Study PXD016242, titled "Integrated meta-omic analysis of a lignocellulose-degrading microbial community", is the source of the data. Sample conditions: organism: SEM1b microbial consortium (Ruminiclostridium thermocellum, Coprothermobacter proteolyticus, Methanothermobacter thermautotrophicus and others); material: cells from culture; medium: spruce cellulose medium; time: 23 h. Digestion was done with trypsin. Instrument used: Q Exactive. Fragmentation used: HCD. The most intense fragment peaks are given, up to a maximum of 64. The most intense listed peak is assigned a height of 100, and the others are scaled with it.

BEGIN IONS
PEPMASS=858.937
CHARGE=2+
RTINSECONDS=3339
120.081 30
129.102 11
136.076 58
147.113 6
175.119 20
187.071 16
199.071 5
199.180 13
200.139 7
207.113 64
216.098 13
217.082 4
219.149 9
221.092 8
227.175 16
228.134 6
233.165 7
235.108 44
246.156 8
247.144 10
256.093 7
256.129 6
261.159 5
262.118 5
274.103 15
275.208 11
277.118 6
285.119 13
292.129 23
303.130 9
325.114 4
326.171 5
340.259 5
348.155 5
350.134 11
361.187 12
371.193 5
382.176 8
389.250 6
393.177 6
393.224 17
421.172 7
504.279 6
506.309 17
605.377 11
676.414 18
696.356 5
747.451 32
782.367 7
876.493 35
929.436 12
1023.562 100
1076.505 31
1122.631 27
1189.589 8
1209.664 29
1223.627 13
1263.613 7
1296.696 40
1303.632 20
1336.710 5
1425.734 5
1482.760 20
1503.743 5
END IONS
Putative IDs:
#1 AYGQ[+0.9840]SSVFEAAVIFAR (99%)
Elemental formula: C79H117N19O24; Cleavages seen: 14 of 15; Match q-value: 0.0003; Protein match: Tryptophan synthase beta chain (trpB, A3DER4); Residues: 362-377; Protein's organism: Acetivibrio thermocellus; Order taken from the database: A1-Y2
Ions assigned: 120.081 = Imm-F; 136.076 = Imm-Y; 175.119 = y1; 187.071 = GQ[+0.9840] internal; 199.071 = Q[+0.9840]S-H2O internal; 207.113 = a2; 217.082 = Q[+0.9840]S internal; 219.149 = VF-CO internal; 221.092 = YG internal; 233.165 = IF-CO internal; 235.108 = b2; 246.156 = y2; 247.144 = VF internal; 256.093 = GQ[+0.9840]S-H2O internal; 261.159 = IF internal; 274.103 = GQ[+0.9840]S internal; 277.118 = FE internal; 292.129 = b3; 348.155 = FEA internal; 350.134 = YGQ[+0.9840] internal; 371.193 = EAAV internal; 393.177 = a4; 393.224 = y3; 421.172 = b4; 506.309 = y4; 605.377 = y5; 676.414 = y6; 747.451 = y7; 876.493 = y8; 1023.562 = y9; 1122.631 = y10; 1209.664 = y11; 1296.696 = y12; 1425.734 = y13; 1482.760 = y14